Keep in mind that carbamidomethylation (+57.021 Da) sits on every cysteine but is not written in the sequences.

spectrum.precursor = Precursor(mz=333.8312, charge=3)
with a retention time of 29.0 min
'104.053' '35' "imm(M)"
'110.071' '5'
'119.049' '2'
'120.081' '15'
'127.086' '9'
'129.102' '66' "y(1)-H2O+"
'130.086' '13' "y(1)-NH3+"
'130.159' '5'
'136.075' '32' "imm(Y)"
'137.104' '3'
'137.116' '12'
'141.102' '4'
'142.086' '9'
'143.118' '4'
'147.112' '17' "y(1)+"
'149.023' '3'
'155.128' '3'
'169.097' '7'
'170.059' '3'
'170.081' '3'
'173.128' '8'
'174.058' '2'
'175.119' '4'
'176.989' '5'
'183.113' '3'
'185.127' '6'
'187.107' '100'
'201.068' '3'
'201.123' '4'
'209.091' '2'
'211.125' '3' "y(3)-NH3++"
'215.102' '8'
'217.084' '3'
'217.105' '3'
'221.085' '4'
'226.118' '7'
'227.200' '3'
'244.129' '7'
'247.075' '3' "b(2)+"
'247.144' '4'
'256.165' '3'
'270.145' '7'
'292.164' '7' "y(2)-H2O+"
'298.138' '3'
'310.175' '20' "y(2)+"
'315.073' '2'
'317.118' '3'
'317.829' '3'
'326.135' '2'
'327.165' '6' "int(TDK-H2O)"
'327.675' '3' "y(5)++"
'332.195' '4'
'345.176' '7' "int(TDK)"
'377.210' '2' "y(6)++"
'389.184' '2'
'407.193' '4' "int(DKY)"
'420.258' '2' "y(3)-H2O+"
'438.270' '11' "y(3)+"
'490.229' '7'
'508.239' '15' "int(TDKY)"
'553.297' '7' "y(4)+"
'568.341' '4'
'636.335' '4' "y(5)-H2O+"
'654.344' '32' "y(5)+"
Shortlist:
  MDVTDKYK (confidence 0.99)
Calculated mass: 998.4743 Da
Bond coverage: 6 of 7
Organism: Homo sapiens
Measured neutral mass: 998.472 Da

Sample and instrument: The sample under study is from Homo sapiens. The proteins were cleaved with trypsin. Precursor fragmentation: HCD.